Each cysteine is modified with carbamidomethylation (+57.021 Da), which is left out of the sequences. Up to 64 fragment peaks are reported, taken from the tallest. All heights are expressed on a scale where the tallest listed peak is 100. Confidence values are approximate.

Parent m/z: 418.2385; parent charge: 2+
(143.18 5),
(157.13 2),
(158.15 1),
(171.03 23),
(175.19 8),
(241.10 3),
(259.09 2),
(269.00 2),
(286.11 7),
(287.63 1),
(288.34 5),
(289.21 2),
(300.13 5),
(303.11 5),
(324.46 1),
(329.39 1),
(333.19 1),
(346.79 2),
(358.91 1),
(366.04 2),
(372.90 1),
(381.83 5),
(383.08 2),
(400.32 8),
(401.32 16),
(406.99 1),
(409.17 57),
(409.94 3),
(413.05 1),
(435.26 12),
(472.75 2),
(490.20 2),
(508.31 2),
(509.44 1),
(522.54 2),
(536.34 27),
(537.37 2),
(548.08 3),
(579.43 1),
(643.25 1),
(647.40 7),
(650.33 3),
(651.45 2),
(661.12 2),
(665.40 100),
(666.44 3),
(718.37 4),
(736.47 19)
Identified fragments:
| m/z | ion |
|---|---|
| 175.19 | y1 +R |
| 288.34 | y2 +L |
| 435.26 | y3 +F |
| 536.34 | y4 +T |
| 665.40 | y5 +E |
| 736.47 | y6 +A |
| 171.03 | b2 +VA |
| 300.13 | b3 +E |
| 401.32 | b4 +T |
| 647.40 | y5-H2O |
| 718.37 | y6-H2O |
| 143.18 | a2 |
| 409.17 | prec-H2O++ |
| 537.37 | y4 isotope |
| 666.44 | y5 isotope |
Sequence: VAETFLR
Probability: 0.99
Competing matches: none
Chemical formula: C38H62N10O11 | Error: +3.0 ppm | Matched intensity: 79% | Cleavages seen: 6 of 6 | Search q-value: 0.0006 | Residues the ladder does not order: none

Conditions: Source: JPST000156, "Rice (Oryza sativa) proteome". Species sampled: Oryza sativa. Tryptic digests of cultured rice cell proteins, optionally fractionated by SCX or IEF; nanoLC-MS/MS on an LTQ Orbitrap hybrid ion trap-orbitrap. Sample details: material: undifferentiated cultured cells; extract: tryptic digest; fraction: IEF fraction 4. Digestion of the proteins employed trypsin. Acquisition was done on LTQ Orbitrap. Expect fragment mass errors of up to 0.5 m/z.